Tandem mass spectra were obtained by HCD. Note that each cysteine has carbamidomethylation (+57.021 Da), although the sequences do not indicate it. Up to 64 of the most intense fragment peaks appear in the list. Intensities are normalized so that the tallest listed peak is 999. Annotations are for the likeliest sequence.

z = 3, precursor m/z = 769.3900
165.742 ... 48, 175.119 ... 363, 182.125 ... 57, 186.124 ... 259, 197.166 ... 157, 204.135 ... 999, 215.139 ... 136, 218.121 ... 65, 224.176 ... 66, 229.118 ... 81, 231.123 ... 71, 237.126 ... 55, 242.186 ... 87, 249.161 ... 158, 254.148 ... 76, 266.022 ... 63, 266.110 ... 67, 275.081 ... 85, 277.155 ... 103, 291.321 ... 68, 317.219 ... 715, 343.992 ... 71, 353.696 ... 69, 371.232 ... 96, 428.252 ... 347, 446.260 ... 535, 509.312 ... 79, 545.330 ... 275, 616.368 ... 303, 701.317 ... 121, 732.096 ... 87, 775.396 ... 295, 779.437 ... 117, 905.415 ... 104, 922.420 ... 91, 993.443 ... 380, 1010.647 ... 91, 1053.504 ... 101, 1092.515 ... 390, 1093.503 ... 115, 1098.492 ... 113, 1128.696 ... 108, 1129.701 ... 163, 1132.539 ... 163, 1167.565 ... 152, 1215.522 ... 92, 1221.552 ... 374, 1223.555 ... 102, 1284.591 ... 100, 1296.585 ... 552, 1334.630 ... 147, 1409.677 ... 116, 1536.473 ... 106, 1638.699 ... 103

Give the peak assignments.
y2	204.135
y3	317.219
y4	446.260
y5	545.330
y6	616.368
y7	779.437
y9	1053.504
y11	1296.585
y12	1409.677
y2-H2O	186.124
y4-H2O	428.252
int VE	229.118
int KI	242.186
int NC	275.081
int KIE	371.232

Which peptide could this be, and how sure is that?
PALGGNMKKIENCNYAVELGK
Posterior probability: 90%
Close rivals: nothing close

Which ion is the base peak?
At m/z 204.135: y2, corresponding to the last 2 residues (GK), charge 1+.

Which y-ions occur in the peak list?
y2, y3, y4, y5, y6, y7, y9, y11 and y12.

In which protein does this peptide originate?
Plastin-1 (PLS1, Q14651), residues 449 to 469.

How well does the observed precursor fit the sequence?
From the calculated m/z, 769.3926, an error of -3.3 ppm follows.